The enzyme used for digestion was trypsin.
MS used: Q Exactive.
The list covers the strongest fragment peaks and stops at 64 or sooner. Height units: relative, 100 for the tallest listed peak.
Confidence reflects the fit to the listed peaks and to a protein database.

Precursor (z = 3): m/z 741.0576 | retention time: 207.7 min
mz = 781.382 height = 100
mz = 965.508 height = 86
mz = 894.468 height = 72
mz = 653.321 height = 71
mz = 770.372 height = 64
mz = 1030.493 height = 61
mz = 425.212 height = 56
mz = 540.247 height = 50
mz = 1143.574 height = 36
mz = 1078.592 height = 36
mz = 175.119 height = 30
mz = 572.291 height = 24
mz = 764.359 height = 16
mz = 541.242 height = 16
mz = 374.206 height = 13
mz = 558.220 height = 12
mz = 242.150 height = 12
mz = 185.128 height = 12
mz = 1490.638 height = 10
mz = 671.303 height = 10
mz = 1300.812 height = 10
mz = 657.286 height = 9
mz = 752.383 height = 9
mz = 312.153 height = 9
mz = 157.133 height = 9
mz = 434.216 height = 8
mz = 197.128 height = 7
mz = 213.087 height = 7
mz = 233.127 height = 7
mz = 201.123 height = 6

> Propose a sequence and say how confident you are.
{"LPDVMDVPYLLAIQLDSYR": "very high, 99%"}

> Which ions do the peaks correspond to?
int. LA-CO: 157.133
y1: 175.119
int. LA: 185.128
int. VP: 197.128
int. PD: 213.087
int. IQ: 242.150
int. PDV: 312.153
int. PYL: 374.206
y3: 425.212
y4: 540.247
int. PDVMD: 558.220
y5: 653.321
int. PDVMDV: 657.286
b6: 671.303
y6-NH3: 764.359
b7: 770.372
y6: 781.382
y7: 894.468
y8: 965.508
b9: 1030.493
y9: 1078.592
b10: 1143.574

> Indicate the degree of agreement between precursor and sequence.
From the calculated m/z, 741.0573, an error of +0.4 ppm follows.

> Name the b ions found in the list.
b6, b7, b9 and b10.

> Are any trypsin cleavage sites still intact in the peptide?
It has none.

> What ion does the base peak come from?
The ion observed at m/z 781.382 is y6. It represents the last 6 residues (QLDSYR), charge 1+.